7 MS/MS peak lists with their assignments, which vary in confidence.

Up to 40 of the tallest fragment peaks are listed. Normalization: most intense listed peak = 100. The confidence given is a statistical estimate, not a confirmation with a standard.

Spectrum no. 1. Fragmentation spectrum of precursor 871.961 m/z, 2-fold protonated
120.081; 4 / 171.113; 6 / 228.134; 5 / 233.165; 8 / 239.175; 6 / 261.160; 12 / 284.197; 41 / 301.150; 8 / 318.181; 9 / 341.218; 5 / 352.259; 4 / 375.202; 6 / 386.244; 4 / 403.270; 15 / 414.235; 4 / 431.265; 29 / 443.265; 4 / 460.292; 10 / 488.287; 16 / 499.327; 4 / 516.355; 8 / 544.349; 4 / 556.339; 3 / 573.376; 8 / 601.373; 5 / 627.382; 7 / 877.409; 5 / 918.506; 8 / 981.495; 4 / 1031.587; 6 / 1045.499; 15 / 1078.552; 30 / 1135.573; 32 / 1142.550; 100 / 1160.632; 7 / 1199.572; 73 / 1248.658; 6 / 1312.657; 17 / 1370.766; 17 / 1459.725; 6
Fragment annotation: 120.081 Imm-F, 171.113 b(2), 233.165 int. IF-CO, 261.160 int. IF, 284.197 b(3), 301.150 y(3), 318.181 int. FLG, 403.270 a(4), 414.235 y(4), 431.265 b(4), 516.355 a(5), 544.349 b(5), 573.376 a(6), 601.373 b(6), 877.409 y(9), 981.495 y(11)-CH4SO, 1045.499 y(11), 1078.552 y(12)-CH4SO, 1135.573 y(13)-CH4SO, 1142.550 y(12), 1199.572 y(13), 1248.658 y(14)-CH4SO, 1312.657 y(14), 1459.725 y(15)
Best hit: GIIFLGPPASSM[+15.9949]AALGD[-18.0106]K 85%
Calculated monoisotopic mass: 1741.9073 Da; Explained intensity: 80%

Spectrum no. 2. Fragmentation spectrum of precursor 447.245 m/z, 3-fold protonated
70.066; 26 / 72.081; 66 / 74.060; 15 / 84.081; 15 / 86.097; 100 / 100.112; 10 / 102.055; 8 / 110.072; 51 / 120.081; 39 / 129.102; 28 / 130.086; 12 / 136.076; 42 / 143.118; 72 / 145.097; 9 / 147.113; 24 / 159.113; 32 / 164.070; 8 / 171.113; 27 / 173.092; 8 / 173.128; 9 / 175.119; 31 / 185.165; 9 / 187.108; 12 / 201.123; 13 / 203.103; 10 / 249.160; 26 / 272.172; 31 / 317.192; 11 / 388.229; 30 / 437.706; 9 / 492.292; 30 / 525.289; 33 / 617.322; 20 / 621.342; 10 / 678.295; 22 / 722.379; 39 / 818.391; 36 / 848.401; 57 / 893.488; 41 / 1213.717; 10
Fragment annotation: 70.066 Imm-P, 72.081 Imm-V, 86.097 Imm-L/I, 110.072 Imm-H, 120.081 Imm-F, 175.119 y(1), 317.192 y(3), 388.229 y(4), 525.289 y(5), 621.342 y(6)-NH3
Best hit: S[+27.9949]FSRPVLHAAAR 10%; or SFS[+27.9949]RPVLHAAAR 10%; or [+27.9949]-SFSRPVLHAAAR 10%

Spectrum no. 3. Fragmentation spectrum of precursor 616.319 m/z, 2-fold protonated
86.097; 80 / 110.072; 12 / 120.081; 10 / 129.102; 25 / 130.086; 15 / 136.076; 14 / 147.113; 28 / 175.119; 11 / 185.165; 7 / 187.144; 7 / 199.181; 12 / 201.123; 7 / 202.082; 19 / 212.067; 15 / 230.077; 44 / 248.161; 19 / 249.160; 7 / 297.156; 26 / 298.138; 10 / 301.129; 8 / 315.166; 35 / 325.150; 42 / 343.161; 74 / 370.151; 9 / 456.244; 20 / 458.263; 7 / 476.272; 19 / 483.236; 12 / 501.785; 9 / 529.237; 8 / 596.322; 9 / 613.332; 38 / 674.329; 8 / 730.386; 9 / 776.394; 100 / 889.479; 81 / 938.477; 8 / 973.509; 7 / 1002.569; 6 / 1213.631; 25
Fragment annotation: 86.097 Imm-L/I, 129.102 y(1)-H2O, 130.086 y(1)-NH3, 147.113 y(1), 202.082 a(2), 212.067 b(2)-H2O, 230.077 b(2), 315.166 a(3), 325.150 b(3)-H2O, 343.161 b(3), 456.244 b(4), 501.785 y(8) 2+, 776.394 y(6), 889.479 y(7), 1002.569 y(8)
Best hit: [+27.9949]-SNLLC[+57.0215]LLQDK 25%; or S[+27.9949]NLLC[+57.0215]LLQDK 10%

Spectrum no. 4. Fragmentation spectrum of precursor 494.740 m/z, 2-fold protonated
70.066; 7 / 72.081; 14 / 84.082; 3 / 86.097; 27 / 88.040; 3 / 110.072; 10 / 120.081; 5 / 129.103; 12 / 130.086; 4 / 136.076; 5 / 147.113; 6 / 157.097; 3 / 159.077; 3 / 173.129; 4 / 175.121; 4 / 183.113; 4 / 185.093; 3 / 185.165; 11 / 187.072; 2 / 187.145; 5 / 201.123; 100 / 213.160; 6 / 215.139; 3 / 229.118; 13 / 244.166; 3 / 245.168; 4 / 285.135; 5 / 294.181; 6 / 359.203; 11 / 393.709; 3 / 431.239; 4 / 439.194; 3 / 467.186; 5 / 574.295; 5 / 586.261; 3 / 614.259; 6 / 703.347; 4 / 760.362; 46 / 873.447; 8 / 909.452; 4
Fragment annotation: 84.082 Imm-K-NH3, 86.097 Imm-L/I, 88.040 a(1), 110.072 Imm-H, 120.081 Imm-F, 129.103 y(1)-H2O, 130.086 y(1)-NH3, 147.113 y(1), 159.077 int. GE-CO, 187.072 int. GE, 201.123 a(2), 229.118 b(2), 285.135 int. HF, 294.181 y(2), 431.239 y(3), 467.186 int. GEE[+14.0157]H, 574.295 y(4), 703.347 y(5), 760.362 y(6), 873.447 y(7)
Best hit: DLGEE[+14.0157]HFK 85%
Calculated monoisotopic mass: 987.4662 Da; Explained intensity: 72%

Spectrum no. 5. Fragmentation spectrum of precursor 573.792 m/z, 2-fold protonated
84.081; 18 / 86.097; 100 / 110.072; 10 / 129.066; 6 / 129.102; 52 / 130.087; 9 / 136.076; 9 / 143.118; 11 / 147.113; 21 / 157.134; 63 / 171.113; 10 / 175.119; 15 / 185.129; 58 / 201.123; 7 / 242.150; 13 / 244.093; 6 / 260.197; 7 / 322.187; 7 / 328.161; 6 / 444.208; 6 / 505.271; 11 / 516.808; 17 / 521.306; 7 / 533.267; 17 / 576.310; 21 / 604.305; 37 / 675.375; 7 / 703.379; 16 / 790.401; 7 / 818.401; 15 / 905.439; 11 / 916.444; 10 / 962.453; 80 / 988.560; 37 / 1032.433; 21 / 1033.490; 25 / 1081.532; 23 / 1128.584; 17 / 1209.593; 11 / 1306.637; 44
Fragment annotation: 86.097 Imm-L/I, 129.066 int. AG, 143.118 int. VA-CO, 157.134 a(2), 171.113 int. VA, 175.119 y(1), 185.129 b(2), 242.150 b(3), 444.208 b(5), 533.267 y(5), 604.305 y(6), 703.379 y(7), 818.401 y(8), 905.439 y(9), 962.453 y(10), 1033.490 y(11)
Best hit: LAGSDVATAS[+27.9949]AR 55%; or LAGSDVAT[+27.9949]ASAR 30%

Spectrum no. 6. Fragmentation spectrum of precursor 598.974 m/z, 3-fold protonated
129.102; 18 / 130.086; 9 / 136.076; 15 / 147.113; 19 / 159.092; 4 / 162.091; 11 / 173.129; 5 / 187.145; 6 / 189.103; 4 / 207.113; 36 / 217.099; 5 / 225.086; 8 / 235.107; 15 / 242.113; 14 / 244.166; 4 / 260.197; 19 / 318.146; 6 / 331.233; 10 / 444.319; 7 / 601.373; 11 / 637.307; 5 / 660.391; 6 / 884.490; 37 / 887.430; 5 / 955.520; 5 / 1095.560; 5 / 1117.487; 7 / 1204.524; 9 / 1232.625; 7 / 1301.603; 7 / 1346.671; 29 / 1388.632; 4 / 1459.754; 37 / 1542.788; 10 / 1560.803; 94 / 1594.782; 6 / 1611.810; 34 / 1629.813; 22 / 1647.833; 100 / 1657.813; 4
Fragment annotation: 129.102 y(1)-H2O, 130.086 y(1)-NH3, 136.076 Imm-Y, 147.113 y(1), 207.113 a(2), 217.099 b(2)-H2O, 235.107 b(2), 260.197 y(2), 318.146 b(3)-H2O, 331.233 y(3), 444.319 y(4), 660.391 y(6), 1232.625 y(10), 1346.671 y(11), 1459.754 y(12), 1542.788 y(13)-H2O, 1560.803 y(13), 1629.813 y(14)-H2O, 1647.833 y(14)
Best hit: FSTLNH[+57.0215]TNYSELALK 55%; or FSTLNHTNYSE[+57.0215]LALK 5%

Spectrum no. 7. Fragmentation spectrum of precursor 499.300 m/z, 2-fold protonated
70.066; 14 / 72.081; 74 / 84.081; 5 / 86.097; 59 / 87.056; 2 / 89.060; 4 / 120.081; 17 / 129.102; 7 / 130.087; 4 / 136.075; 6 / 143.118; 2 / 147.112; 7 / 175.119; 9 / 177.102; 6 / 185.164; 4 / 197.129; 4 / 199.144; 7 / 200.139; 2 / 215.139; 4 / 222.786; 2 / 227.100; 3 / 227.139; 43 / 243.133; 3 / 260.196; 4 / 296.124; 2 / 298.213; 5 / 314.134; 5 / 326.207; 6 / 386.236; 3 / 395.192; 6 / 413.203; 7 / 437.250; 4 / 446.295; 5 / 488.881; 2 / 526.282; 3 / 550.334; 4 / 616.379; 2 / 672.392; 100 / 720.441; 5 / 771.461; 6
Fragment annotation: 70.066 Imm-P, 72.081 Imm-V, 84.081 Imm-K-NH3, 86.097 Imm-L/I, 129.102 y(1)-H2O, 130.087 y(1)-NH3, 147.112 y(1), 197.129 int. VP, 199.144 a(2), 215.139 y(4)-NH3 2+, 227.100 int. PE, 227.139 b(2), 260.196 y(2), 296.124 int. PES-H2O, 298.213 a(3), 314.134 int. PES, 326.207 b(3), 386.236 y(7) 2+, 413.203 int. VPES, 446.295 y(4), 526.282 int. PESVL, 672.392 y(6), 771.461 y(7)
Best hit: [+27.9949]-VVVPESVLK 85%
Calculated monoisotopic mass: 996.5855 Da; Explained intensity: 82%

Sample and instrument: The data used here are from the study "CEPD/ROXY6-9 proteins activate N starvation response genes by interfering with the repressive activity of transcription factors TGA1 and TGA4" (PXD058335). The origin of the sample is Arabidopsis thaliana. Proximity labeling (TurboID) was used to identify proteins near the glutaredoxin-like protein ROXY9/CEPD in Arabidopsis roots, to understand how CEPDs activate nitrogen starvation response genes through TGA1/TGA4 transcription factors. Roots from UBQ10:HA2-TurboID-ROXY9 lines (cepd quadruple mutant background) and a UBQ10:HA2-TurboID control line, grown under full-nutrition or full-to-low nitrogen transfer regimes, were biotin-labeled in 4 independent experiments. Digestion of the proteins employed trypsin. Acquired on Q Exactive HF. Peaks come from MaxQuant's processed lists, in which most multiply charged fragments are given as 1+.